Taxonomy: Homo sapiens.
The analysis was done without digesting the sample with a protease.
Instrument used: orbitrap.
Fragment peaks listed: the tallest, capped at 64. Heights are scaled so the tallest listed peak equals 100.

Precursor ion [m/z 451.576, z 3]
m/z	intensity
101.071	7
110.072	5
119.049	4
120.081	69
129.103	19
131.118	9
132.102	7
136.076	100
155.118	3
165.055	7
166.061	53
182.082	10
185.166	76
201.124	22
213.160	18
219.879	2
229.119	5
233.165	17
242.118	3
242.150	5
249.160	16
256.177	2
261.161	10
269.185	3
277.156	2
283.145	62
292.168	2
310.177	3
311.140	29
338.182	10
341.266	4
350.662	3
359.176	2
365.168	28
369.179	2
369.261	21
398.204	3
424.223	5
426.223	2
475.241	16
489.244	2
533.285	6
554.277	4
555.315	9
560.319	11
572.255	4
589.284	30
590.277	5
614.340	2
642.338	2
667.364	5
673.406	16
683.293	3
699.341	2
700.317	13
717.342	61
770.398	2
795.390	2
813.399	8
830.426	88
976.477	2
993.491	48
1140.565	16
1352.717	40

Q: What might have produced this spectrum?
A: VLFYLQNHRY
Est. probability: 99%

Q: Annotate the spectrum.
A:
182.082,y1
338.182,y2
475.241,y3
589.284,y4
717.342,y5
359.176,y5²⁺
830.426,y6
993.491,y7
1140.565,y8
213.160,b2
572.255,y4-NH3
700.317,y5-NH3
350.662,y5-NH3²⁺
813.399,y6-NH3
185.166,a2
1352.717,precursor
233.165,internal LF-CO
242.150,internal LQ
249.160,internal YL-CO
261.161,internal LF
277.156,internal YL
283.145,internal FY-CO
311.140,internal FY
424.223,internal LFY
101.071,imm(Q)
110.072,imm(H)
120.081,imm(F)
136.076,imm(Y)